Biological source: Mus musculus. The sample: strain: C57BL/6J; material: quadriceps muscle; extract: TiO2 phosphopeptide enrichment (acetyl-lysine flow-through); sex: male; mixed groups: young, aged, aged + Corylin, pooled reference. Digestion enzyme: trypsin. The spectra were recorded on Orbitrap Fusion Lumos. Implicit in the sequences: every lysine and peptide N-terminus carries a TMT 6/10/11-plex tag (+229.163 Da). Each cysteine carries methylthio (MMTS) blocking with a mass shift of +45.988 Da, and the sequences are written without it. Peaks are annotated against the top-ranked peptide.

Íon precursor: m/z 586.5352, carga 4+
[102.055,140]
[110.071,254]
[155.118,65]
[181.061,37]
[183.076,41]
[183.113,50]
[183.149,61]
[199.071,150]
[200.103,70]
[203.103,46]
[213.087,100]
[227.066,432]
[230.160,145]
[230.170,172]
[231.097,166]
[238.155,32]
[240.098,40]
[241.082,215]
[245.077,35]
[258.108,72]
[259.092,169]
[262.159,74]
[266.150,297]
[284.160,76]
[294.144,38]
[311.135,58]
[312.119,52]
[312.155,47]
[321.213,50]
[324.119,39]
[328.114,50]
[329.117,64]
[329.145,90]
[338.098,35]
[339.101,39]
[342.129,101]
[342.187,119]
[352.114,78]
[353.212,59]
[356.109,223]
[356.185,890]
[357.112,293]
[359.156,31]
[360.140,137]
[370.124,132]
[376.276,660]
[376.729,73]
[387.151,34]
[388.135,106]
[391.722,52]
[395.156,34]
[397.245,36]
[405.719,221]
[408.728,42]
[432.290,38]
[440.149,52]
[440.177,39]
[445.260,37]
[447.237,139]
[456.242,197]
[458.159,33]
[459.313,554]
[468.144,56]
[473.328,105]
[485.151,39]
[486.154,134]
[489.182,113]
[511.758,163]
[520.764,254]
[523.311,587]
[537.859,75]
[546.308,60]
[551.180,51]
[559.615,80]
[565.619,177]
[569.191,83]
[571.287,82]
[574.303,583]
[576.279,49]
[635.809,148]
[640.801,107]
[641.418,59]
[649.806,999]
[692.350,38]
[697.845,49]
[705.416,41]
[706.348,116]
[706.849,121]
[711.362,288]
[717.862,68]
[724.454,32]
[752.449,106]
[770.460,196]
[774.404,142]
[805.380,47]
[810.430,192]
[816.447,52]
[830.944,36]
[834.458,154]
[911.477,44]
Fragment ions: 376.276 (y1), 523.311 (y2), 262.159 (y2²⁺), 445.260 (b3), 574.303 (b4), 711.362 (b5), 356.185 (b5²⁺), 810.430 (b6), 405.719 (b6²⁺), 911.477 (b7), 456.242 (b7²⁺), 520.764 (b8²⁺), 649.806 (b10²⁺), 706.348 (b11²⁺), 459.313 (y2-CH4SO), 230.160 (y2-CH4SO²⁺), 705.416 (y4-H3PO4), 353.212 (y4-H3PO4²⁺), 834.458 (y5-H3PO4), 447.237 (b7-H2O²⁺), 511.758 (b8-H2O²⁺), 576.279 (b9-H2O²⁺), 640.801 (b10-H2O²⁺), 805.380 (b13-H3PO4²⁺), 546.308 (a4), 203.103 (TE-CO internal), 213.087 (TE-H2O internal), 231.097 (TE internal), 241.082 (EE-H2O internal), 259.092 (EE internal), 342.129 (TEE-H2O internal), 360.140 (TEE internal), 370.124 (EEE-H2O internal), 388.135 (EEE internal), 489.182 (TEEE internal), 102.055 (immonium E), 110.071 (immonium H), 230.170 (whole tag), 706.849 (b11²⁺+i)
Peptide candidates:
* ASGEHVTEEEIES(+79.97)LM(+15.99)K	very strong, 99%
Mods: phosphorylation on S13 and oxidation on M15; Chemical formula: C90[13C]8H162N21[15N]2O38PS; Calculated monoisotopic mass: 2342.1119 Da; Error: -0.1 ppm; Bonds covered: 10 of 15; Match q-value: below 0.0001; Order not fixed by the main ion series: A1-G3, E12-L14